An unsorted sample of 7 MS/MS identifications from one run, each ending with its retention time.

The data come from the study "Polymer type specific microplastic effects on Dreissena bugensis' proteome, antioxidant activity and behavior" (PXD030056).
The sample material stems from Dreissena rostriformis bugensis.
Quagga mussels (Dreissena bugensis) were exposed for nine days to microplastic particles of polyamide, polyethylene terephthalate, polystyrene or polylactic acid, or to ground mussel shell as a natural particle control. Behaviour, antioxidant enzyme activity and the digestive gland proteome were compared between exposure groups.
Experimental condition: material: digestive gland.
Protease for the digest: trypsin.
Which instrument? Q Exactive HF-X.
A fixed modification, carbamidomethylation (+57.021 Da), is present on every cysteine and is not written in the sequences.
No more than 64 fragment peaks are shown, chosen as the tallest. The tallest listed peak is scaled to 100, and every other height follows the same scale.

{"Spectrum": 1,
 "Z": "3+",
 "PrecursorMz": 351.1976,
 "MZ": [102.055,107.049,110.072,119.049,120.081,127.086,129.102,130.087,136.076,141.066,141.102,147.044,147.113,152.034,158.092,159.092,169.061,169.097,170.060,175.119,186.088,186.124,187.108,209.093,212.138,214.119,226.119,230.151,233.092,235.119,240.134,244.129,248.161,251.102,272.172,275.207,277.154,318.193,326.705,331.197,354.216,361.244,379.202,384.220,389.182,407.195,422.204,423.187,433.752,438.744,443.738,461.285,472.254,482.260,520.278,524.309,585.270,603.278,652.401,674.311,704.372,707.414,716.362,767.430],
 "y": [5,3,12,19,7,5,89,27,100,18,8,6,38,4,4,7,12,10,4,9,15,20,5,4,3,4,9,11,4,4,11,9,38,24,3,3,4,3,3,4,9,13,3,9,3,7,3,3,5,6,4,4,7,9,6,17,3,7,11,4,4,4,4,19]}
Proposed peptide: ANVDKYITK
Reliability: 99%
Peak annotations:
129.102 → y1-H2O
130.087 → y1-NH3
136.076 → Imm-Y
147.113 → y1
158.092 → a2
169.061 → b2-NH3
186.088 → b2
186.124 → int. NV-CO
214.119 → int. NV
230.151 → y2-H2O
244.129 → int. DK
248.161 → y2
277.154 → int. YI
318.193 → y5-NH3²⁺
326.705 → y5²⁺
361.244 → y3
384.220 → y6²⁺
407.195 → int. DKY
433.752 → y7²⁺
482.260 → y8-NH3²⁺
520.278 → int. DKYI
524.309 → y4
652.401 → y5
674.311 → b6-NH3
767.430 → y6
Elution time: 39.1 minutes

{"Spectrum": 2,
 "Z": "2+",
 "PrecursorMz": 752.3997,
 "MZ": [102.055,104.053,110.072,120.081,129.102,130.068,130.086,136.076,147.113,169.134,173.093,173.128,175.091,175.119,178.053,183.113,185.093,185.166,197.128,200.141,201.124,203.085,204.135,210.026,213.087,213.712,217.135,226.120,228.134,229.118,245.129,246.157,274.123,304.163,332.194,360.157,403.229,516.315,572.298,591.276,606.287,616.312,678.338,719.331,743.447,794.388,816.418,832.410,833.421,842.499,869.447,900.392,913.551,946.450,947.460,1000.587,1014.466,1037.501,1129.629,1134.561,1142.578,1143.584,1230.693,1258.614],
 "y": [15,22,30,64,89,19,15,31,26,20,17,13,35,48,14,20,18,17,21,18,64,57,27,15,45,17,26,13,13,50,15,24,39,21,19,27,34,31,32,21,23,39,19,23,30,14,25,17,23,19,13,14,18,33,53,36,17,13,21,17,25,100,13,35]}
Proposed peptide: MAATESAVNILAQGK
Reliability: 90%
Peak annotations:
102.055 → Imm-E
104.053 → Imm-M
129.102 → y1-H2O
130.086 → y1-NH3
147.113 → y1
175.091 → a2
203.085 → b2
204.135 → y2
274.123 → b3
332.194 → y3
403.229 → y4
516.315 → y5
743.447 → y7
842.499 → y8
913.551 → y9
1000.587 → y10
1129.629 → y11
1230.693 → y12
Elution time: 88.0 minutes

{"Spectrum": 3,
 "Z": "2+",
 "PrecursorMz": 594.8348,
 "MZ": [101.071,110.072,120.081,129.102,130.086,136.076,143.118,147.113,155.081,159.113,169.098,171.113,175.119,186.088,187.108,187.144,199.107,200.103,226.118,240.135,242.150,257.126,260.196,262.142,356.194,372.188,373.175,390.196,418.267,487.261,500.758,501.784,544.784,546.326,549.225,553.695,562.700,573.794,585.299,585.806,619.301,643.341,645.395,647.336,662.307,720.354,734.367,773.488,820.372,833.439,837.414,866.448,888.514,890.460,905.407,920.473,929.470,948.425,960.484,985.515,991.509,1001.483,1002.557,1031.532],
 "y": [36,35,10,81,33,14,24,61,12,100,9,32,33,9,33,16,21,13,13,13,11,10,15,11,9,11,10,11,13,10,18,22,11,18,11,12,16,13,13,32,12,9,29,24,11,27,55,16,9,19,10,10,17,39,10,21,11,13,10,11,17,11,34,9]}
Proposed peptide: SVNDKVQSAIK
Reliability: 99%
Peak annotations:
101.071 → Imm-Q
129.102 → y1-H2O
130.086 → y1-NH3
147.113 → y1
159.113 → a2
169.098 → b2-H2O
187.108 → b2
260.196 → y2
418.267 → y4
501.784 → y9²⁺
546.326 → y5
643.341 → b6
645.395 → y6
773.488 → y7
888.514 → y8
929.470 → b9
1002.557 → y9
Another precursor seems to contribute: VAQGVSGSIQDK [z=2] - b2 171.113, y2 262.142, b4 356.194, y3 390.196, y6 647.336, y7 734.367, y8 833.439, y9 890.460
Elution time: 38.5 minutes

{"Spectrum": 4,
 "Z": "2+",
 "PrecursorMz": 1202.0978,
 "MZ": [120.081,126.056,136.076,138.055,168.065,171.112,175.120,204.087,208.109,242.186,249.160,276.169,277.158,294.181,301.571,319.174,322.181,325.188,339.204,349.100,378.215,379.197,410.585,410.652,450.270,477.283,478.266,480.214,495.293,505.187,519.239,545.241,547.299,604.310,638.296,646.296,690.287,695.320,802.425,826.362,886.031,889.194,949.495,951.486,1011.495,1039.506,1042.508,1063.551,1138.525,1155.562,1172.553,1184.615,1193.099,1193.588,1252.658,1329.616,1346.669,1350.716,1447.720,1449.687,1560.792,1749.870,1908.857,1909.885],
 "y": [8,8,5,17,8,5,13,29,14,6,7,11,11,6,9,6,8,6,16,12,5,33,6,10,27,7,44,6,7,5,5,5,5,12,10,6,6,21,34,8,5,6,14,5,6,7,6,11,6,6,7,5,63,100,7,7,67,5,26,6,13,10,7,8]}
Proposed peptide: QPIGVCGMITPWNFPNAMITR
Reliability: 99%
Peak annotations:
120.081 → Imm-F
171.112 → int. IG
175.120 → y1
208.109 → b2-H2O
276.169 → y2
322.181 → b3-NH3
339.204 → b3
349.100 → int. CGM
378.215 → b4-H2O
379.197 → b4-NH3
477.283 → b5-H2O
478.266 → b5-NH3
495.293 → b5
638.296 → b6-NH3
695.320 → b7-NH3
802.425 → y7
826.362 → b8-NH3
949.495 → y8
1039.506 → b10-H2O
1063.551 → y9
1193.099 → parent-H2O²⁺
1193.588 → parent-NH3²⁺
1346.669 → y11
1447.720 → y12
1560.792 → y13
Elution time: 159.8 minutes

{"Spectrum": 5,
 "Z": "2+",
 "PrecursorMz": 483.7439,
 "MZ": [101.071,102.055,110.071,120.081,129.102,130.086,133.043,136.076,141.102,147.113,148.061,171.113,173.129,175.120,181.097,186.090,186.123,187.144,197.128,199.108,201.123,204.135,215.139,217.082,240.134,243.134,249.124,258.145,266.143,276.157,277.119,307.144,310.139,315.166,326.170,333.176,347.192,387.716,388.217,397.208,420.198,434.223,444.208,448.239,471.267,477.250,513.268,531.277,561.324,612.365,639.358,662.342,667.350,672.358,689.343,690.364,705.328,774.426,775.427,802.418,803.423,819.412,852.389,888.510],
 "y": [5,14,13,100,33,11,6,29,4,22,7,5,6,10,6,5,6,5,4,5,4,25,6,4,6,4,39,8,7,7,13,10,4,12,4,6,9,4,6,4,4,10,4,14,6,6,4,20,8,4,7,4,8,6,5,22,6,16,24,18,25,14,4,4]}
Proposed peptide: FEELTAEK
Reliability: 99%
Peak annotations:
102.055 → Imm-E
120.081 → Imm-F
129.102 → y1-H2O
130.086 → y1-NH3
147.113 → y1
249.124 → a2
258.145 → y2-H2O
276.157 → y2
277.119 → b2
347.192 → y3
448.239 → y4
561.324 → y5
672.358 → y6-H2O
690.364 → y6
819.412 → y7
Another precursor seems to contribute: LSNRPAYLPTEGK [z=3] - b2 201.123, y2 204.135, b3 315.166, y3 333.176, y4 434.223, b4 471.267, y5 531.277, b6 639.358, b7 802.418
Elution time: 52.8 minutes

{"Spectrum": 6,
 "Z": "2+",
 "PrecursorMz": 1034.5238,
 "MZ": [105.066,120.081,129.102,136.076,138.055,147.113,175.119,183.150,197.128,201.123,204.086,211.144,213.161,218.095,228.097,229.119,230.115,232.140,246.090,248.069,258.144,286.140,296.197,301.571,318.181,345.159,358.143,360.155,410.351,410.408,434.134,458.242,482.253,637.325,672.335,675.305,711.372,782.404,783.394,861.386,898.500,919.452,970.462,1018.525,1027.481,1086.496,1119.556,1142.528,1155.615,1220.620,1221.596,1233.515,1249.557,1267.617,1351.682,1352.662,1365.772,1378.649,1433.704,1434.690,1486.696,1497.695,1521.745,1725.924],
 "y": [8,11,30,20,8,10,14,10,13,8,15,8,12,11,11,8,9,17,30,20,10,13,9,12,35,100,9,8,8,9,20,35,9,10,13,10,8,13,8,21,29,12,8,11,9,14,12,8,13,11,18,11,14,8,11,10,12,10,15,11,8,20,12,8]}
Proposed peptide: NMVIIPEMIGSM[Oxidation]VGVYNGK
Reliability: 90%
Peak annotations:
129.102 → y1-H2O
136.076 → Imm-Y
147.113 → y1
218.095 → a2
246.090 → b2
258.144 → int. IGS
318.181 → y3
345.159 → b3
358.143 → int. PEM
458.242 → b4
637.325 → y6
970.462 → y9
1027.481 → y10
1433.704 → y14-CH4SO
1497.695 → y14
Elution time: 135.8 minutes

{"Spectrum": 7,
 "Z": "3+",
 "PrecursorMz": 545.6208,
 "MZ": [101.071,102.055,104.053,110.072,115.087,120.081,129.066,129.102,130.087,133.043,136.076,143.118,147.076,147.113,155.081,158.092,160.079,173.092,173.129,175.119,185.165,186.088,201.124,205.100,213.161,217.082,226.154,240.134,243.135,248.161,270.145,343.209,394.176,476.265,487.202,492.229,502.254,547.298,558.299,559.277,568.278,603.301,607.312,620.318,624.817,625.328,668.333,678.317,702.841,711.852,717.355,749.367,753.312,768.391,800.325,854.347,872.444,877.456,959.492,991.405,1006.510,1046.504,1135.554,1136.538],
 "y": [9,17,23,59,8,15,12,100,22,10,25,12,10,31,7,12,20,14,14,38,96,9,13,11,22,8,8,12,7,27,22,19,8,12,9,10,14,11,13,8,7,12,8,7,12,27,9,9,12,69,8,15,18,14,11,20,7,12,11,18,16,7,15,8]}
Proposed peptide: VISSIEEKEKDETK
Reliability: 99%
Peak annotations:
102.055 → Imm-E
129.102 → y1-H2O
130.087 → y1-NH3
147.113 → y1
185.165 → a2
213.161 → b2
248.161 → y2
492.229 → y4
559.277 → y9-H2O²⁺
568.278 → y9²⁺
603.301 → y5-NH3
620.318 → y5
624.817 → y10²⁺
668.333 → y11²⁺
702.841 → y12-H2O²⁺
711.852 → y12²⁺
749.367 → y6
768.391 → y13²⁺
877.456 → y7
1006.510 → y8
1135.554 → y9
Elution time: 34.4 minutes